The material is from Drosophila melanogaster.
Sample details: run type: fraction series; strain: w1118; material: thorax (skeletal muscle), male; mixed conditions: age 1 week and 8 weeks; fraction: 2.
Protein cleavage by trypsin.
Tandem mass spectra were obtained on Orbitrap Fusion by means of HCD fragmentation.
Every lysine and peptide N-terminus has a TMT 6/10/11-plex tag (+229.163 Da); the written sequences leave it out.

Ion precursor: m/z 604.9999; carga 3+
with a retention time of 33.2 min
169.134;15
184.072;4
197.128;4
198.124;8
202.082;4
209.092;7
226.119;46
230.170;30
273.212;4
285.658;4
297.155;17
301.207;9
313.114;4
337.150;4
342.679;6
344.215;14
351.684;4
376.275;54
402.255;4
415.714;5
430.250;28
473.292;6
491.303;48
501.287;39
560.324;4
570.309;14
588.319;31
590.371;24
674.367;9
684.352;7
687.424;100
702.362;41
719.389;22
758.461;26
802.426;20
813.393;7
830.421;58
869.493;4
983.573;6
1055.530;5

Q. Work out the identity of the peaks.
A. 376.275 (y1); 491.303 (y2); 590.371 (y3); 687.424 (y4); 344.215 (y4²⁺); 758.461 (y5); 983.573 (y7); 301.207 (b1); 430.250 (b2); 501.287 (b3); 588.319 (b4); 702.362 (b5); 830.421 (b6); 1055.530 (b8); 869.493 (y6-NH3); 570.309 (b4-H2O); 684.352 (b5-H2O); 813.393 (b6-NH3); 273.212 (a1); 402.255 (a2); 473.292 (a3); 560.324 (a4); 674.367 (a5); 802.426 (a6); 169.134 (PV-CO internal); 184.072 (SN-H2O internal); 197.128 (PV internal); 198.124 (QP-CO internal); 202.082 (SN internal); 226.119 (QP internal); 297.155 (PQA internal); 230.170 (cleaved tag)

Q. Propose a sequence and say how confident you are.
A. AEASNQPQAPVDK
ID confidence: 0.99

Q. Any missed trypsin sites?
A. There are none.

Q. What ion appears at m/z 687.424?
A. m/z 687.424 is assigned as y4, that is, the last 4 residues (PVDK), charge 1+.